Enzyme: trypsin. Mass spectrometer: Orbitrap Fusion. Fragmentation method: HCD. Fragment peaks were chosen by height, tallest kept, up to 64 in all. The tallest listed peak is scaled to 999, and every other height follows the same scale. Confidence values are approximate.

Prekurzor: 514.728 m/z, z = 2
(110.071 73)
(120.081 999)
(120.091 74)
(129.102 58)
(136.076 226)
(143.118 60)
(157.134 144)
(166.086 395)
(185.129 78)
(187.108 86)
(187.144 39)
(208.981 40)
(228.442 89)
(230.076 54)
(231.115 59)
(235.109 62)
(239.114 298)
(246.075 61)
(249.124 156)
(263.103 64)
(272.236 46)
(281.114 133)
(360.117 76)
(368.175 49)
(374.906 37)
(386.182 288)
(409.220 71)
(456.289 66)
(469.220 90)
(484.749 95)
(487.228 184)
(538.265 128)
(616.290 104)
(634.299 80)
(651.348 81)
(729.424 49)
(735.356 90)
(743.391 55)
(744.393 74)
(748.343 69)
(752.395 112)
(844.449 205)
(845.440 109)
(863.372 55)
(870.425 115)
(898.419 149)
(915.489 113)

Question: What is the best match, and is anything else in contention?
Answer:
1) THFTFNDF - 99%

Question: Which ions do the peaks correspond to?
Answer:
imm(H): 110.071
imm(F): 120.081
y1: 166.086
internal-ND: 230.076
internal-FT-H2O: 231.115
b2: 239.114
internal-FT: 249.124
y2-H2O: 263.103
y2: 281.114
b3-H2O: 368.175
b3: 386.182
b4-H2O: 469.220
b4: 487.228
b5-H2O: 616.290
b5: 634.299
b6: 748.343
b7: 863.372

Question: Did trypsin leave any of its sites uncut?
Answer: Zero missed sites.

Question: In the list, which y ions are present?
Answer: y1 and y2.

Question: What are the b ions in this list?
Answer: b2, b3, b4, b5, b6 and b7.

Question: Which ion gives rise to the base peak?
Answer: m/z 120.081 is due to imm(F), that is, the immonium ion of phenylalanine.